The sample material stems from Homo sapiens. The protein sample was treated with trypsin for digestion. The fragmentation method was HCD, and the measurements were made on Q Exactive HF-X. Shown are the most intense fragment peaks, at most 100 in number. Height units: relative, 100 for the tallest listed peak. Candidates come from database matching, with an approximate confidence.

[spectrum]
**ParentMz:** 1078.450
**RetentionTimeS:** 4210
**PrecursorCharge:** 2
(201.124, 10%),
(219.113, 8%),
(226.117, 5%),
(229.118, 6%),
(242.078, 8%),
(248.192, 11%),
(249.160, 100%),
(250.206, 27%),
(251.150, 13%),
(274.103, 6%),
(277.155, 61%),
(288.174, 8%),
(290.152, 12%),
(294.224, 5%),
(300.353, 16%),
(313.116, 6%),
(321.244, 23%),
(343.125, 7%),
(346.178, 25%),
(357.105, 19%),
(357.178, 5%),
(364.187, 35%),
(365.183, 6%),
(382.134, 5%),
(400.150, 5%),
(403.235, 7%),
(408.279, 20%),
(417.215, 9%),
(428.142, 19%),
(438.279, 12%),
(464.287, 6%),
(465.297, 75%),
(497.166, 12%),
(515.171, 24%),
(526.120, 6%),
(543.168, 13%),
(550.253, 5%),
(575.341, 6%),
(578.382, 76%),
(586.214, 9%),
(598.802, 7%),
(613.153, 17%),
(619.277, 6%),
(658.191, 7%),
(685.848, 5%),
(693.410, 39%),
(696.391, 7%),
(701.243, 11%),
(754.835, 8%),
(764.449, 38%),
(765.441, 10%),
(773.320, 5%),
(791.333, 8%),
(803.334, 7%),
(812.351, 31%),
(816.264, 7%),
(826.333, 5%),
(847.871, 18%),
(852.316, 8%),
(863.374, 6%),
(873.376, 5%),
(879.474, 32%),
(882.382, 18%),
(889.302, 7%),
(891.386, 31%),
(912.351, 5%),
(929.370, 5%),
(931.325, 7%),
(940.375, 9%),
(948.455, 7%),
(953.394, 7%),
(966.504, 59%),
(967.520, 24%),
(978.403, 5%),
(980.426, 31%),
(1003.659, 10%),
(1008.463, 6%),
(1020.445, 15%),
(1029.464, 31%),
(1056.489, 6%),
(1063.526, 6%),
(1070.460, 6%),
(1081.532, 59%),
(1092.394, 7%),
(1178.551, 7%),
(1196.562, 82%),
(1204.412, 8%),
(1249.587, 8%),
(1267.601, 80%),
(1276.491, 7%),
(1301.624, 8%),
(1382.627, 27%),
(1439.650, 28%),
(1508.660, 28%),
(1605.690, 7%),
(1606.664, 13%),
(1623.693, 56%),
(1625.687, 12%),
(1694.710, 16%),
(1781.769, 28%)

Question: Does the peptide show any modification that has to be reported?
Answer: Modified: yes (phosphorylation on S6 and a SILAC label on K21).

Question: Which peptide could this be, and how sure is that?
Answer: {"YLSADS(+79.97)GDADDSDADLGSAVK(+4.03)": "firm"}

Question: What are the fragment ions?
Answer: 249.160 [a2+] | 1196.562 [y12+] | 1267.601 [y13+] | 578.382 [y6+] | 465.297 [y5+] | 277.155 [b2+] | 966.504 [y10+] | 1081.532 [y11+] | 1623.693 [y17-H3PO4+] | 693.410 [y7+] | 764.449 [y8+] | 364.187 [b3+] | 879.474 [y9+] | 891.386 [y19-H3PO4++] | 812.351 [y17-H3PO4++] | 1029.464 [precursor-H3PO4++] | 1781.769 [y19-H3PO4+] | 1439.650 [y15+] | 1508.660 [y16-H3PO4+] | 250.206 [y2+] | 1382.627 [y14+] | 346.178 [b3-H2O+] | 321.244 [y3+] | 408.279 [y4+] | 847.871 [y18-H3PO4++] | 1606.664 [y16+] | 201.124 [internal-LS] | 417.215 [b4-H2O+] | 940.375 [y19++] | 1249.587 [y13-H2O+] | 754.835 [y16-H3PO4++] | 1178.551 [y12-H2O+] | 889.302 [b8+] | 1063.526 [y11-H2O+] | 274.103 [internal-SAD] | 619.277 [b6-H3PO4+] | 229.118 [internal-DL] | 357.178 [internal-ADLG] | 550.253 [b5+]

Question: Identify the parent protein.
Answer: Transcription termination factor 1 (TTF1, Q15361), residues 476 to 496.